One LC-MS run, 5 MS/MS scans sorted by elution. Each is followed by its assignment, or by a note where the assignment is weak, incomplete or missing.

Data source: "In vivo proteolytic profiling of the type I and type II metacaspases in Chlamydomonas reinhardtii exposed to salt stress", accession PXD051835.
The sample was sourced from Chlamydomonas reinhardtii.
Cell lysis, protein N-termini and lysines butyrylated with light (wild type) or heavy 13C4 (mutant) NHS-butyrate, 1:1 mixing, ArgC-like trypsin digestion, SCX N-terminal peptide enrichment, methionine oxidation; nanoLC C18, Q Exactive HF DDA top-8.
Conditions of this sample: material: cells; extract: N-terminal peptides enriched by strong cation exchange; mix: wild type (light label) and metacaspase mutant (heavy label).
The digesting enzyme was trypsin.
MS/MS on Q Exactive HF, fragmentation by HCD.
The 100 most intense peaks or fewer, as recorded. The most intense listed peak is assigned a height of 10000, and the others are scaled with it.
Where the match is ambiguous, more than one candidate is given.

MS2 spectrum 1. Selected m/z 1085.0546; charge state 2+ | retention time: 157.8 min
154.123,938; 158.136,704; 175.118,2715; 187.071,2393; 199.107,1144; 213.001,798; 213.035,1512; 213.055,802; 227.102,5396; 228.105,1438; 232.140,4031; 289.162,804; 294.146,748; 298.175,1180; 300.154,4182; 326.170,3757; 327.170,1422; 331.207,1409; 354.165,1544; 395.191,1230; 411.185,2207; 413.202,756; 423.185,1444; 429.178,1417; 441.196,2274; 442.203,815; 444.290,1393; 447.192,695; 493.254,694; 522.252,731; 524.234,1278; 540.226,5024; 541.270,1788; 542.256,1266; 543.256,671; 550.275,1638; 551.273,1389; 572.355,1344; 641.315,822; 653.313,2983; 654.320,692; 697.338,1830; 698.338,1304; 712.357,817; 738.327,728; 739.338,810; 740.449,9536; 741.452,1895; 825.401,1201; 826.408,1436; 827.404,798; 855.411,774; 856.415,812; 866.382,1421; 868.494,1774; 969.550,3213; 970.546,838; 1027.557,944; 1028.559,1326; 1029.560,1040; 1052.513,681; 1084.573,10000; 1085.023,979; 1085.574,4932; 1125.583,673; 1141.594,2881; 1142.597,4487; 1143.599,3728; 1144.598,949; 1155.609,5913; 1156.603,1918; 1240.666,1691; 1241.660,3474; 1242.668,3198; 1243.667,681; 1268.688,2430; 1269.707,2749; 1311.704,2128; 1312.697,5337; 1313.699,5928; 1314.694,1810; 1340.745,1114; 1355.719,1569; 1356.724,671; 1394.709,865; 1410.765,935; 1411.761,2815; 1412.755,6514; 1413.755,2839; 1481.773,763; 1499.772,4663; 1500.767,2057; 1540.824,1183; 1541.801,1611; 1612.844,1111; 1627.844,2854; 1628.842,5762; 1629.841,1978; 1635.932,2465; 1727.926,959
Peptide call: QELGELSGSLADTQPAGALVGR
Match confidence: confident, 99%
Modifications: none
Calculated mass: 2168.1073 Da
Taxon: Chlamydomonas reinhardtii
Assignments:
* 1412.755 = y15
* 1155.609 = y12
* 540.226 = b5-17
* 1499.772 = y16
* 300.154 = int(ELG)
* 232.140 = y2
* 969.550 = y10
* 653.313 = b6-17
* 1413.755 = y15 13C
* 175.118 = y1
* 1268.688 = y13
* 411.185 = b4-17
* 1500.767 = y16 13C
* 1156.603 = y12 13C
* 868.494 = y9
* 1355.719 = y14
* 354.165 = b3-17
* 331.207 = y3
* 444.290 = y4
* 572.355 = y6
* 1612.844 = y17
* 970.546 = y10 13C
* 1481.773 = y16-18
* 654.320 = b6-17 13C
* 1356.724 = y14 13C

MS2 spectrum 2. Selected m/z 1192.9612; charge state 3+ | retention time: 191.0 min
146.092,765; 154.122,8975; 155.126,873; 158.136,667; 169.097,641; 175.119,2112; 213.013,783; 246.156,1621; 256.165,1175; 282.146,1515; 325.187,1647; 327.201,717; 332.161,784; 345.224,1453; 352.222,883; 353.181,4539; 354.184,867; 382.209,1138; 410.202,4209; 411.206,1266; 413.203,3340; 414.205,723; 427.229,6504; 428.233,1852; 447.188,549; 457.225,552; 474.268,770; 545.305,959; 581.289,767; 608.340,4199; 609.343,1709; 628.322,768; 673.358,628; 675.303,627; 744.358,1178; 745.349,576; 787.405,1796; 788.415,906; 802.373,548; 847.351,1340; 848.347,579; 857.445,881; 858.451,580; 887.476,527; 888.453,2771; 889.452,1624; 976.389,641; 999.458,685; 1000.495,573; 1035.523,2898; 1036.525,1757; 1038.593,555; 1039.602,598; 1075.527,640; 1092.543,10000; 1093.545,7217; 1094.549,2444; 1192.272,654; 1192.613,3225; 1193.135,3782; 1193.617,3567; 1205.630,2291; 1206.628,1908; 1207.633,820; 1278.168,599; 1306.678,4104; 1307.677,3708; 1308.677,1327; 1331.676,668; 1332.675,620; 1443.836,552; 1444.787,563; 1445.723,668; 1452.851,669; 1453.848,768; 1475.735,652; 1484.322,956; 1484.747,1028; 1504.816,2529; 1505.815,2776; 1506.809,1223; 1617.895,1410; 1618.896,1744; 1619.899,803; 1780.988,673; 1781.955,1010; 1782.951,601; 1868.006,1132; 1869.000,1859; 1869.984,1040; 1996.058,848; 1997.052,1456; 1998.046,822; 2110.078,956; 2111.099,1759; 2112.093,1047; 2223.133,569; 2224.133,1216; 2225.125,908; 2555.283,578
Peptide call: unidentified

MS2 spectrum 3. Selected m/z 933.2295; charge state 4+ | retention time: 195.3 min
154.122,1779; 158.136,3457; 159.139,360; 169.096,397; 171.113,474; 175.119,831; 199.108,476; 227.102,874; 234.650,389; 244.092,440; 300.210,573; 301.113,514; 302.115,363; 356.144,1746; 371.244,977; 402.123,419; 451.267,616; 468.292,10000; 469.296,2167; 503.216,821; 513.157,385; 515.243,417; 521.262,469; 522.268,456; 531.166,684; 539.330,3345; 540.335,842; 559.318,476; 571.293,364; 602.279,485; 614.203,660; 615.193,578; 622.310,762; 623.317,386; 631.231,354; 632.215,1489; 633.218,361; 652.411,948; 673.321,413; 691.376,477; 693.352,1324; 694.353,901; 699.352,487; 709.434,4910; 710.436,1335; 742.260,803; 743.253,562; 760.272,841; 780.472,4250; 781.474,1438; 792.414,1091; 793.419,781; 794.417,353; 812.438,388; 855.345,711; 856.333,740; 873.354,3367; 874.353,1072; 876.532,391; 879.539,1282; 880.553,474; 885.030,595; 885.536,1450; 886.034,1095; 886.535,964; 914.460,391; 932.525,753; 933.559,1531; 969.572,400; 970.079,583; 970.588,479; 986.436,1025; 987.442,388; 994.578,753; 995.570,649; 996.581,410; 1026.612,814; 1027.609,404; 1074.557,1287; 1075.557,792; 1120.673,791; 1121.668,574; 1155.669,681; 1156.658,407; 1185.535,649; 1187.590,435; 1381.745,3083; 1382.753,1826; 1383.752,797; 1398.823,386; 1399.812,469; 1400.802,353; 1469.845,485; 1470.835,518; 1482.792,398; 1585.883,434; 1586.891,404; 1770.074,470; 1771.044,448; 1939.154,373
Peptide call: MSGDNDTQLIQAKM[Oxidation]ATLGLDQTPEEFVAGLAPPVR
Match confidence: likely, 65%
Other possibilities: M[Oxidation]SGDNDTQLIQAKMATLGLDQTPEEFVAGLAPPVR (unlikely, 25%)
Positional isomers that this scan does not fully resolve.
Taxon: Chlamydomonas reinhardtii
Assignments for the first candidate:
* 468.292 = y4
* 709.434 = y7
* 780.472 = y8
* 539.330 = y5
* 1381.745 = y13
* 469.296 = y4 13C
* 1382.753 = y13 13C
* 356.144 = int(PEE)
* 781.474 = y8 13C
* 710.436 = y7 13C
* 879.539 = y9
* 371.244 = y3
* 652.411 = y6
* 540.335 = y5 13C
* 175.119 = y1
* 503.216 = int(PEEF)
* 1026.612 = y10
* 1383.752 = y13 13C2
* 451.267 = y4-17
* 602.279 = int(PEEFV)
* 691.376 = y13(2+)
* 402.123 = int(GDND)
* 673.321 = int(PEEFVA)
* 1027.609 = y10 13C
* 1482.792 = y14
* 234.650 = y4(2+)

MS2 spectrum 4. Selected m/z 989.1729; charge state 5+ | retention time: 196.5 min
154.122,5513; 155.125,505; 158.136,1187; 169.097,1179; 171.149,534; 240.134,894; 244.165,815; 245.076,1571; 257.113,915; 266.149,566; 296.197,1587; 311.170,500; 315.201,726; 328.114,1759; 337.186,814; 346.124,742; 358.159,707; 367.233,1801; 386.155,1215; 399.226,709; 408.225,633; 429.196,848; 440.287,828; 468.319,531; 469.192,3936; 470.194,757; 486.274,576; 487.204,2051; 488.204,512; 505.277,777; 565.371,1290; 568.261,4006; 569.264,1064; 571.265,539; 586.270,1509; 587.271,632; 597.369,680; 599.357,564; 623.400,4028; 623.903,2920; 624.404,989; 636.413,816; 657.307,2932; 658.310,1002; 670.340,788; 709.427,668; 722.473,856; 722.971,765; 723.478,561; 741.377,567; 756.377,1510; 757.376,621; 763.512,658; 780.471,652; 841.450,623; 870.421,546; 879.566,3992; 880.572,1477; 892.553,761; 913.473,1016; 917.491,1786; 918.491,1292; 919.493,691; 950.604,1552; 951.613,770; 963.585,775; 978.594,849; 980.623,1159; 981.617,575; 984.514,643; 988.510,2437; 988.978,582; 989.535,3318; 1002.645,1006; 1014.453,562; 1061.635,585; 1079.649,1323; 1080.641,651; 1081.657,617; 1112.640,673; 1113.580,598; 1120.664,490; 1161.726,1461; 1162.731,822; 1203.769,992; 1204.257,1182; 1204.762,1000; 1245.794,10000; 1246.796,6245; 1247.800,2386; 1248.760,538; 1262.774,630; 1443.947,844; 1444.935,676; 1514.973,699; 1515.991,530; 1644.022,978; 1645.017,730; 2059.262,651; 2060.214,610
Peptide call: unknown

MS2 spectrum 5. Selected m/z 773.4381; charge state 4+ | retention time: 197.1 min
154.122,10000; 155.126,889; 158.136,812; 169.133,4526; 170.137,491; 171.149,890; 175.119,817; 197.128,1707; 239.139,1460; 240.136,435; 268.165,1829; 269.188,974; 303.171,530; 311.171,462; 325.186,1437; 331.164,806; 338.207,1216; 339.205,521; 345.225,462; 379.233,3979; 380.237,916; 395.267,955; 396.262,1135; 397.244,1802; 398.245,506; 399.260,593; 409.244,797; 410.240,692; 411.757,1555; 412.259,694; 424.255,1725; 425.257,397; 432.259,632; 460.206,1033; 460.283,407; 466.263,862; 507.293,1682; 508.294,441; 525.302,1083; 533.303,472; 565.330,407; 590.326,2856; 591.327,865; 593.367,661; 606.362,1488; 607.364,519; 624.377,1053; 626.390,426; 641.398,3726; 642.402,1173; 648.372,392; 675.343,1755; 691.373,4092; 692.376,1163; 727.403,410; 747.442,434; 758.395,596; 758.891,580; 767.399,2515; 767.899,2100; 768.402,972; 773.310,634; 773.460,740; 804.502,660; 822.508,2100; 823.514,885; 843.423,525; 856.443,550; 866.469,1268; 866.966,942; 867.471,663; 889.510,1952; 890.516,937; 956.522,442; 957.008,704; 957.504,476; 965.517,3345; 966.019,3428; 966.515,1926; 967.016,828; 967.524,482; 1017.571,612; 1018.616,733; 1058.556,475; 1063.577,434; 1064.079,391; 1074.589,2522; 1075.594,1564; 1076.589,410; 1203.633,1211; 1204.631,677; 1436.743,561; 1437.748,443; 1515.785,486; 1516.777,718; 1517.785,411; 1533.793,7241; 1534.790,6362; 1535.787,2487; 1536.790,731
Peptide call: unknown